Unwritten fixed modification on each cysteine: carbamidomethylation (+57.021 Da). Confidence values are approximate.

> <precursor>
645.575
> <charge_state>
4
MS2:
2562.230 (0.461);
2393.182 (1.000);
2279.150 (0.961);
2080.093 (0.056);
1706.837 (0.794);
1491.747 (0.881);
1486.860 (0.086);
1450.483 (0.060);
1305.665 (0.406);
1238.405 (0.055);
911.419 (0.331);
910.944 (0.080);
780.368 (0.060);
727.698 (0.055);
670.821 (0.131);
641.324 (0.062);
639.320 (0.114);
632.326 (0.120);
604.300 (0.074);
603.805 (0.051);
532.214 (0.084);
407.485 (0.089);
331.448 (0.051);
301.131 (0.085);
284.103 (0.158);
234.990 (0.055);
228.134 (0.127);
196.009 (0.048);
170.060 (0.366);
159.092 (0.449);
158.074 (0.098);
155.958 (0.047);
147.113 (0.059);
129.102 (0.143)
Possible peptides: {"WNVSRPSLLADSKDVMDSTTTQK": "very likely, 90%"}
Mods: none
Formula: C109H179N31O39S
Monoisotopic mass: 2578.2697 Da
Matched intensity: 45%
Bonds covered: 6 of 22
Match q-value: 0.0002
Species: Homo sapiens
Order taken from the database: V3-D11, S12-V15, D17-Q22
Fragment assignments: y(1)-H2O = 129.102 | y(1) = 147.113 | imm(W) = 159.092 | b(2)-NH3 = 284.103 | b(2) = 301.131 | prec-NH3++++ = 641.324 | y(12)++ = 670.821 | y(7) = 780.368 | y(8) = 911.419 | y(21) = 2279.150 | y(22) = 2393.182

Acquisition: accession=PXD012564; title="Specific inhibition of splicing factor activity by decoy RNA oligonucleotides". The sample is from Homo sapiens. Proteins were digested with trypsin. Instrument for these spectra: Q Exactive. Charge deconvolution was applied to those fragments whose charge was readable.